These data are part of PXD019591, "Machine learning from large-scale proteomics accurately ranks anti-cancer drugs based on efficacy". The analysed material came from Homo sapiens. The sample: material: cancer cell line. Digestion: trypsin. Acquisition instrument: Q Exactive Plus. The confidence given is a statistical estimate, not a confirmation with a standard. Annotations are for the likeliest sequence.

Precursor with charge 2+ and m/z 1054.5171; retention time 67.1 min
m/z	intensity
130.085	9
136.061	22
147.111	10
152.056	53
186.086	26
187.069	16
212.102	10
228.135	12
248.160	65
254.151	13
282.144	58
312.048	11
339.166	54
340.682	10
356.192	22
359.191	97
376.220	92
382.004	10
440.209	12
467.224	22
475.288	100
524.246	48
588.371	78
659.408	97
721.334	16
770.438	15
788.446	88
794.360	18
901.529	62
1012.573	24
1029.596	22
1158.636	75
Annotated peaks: y1-NH3 (130.085) | y1 (147.111) | int. GQ (186.086) | b2 (187.069) | int. VQ (228.135) | y2 (248.160) | b3-H2O (282.144) | b4-H2O (339.166) | int. GLGQ (356.192) | y3-NH3 (359.191) | y3 (376.220) | b5-H2O (467.224) | y4 (475.288) | b6-H2O (524.246) | y5 (588.371) | y6 (659.408) | y7-H2O (770.438) | y7 (788.446) | y8 (901.529) | y9-NH3 (1012.573) | y9 (1029.596) | y10 (1158.636)
Assignment: EGLGQGQS[+79.9663]LEQLEALVQTK
Assignment confidence: 0.99
Modifications: phosphorylation on S8 | Formula: C86H147N24O35P | Calculated monoisotopic mass: 2107.0198 Da | Error: -0.1 ppm | Intensity explained: 86% | Cleavages seen: 11 of 18 | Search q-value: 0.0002 | Protein match: Homer protein homolog 3 (HOMER3, Q9NSC5) | Taxon: Homo sapiens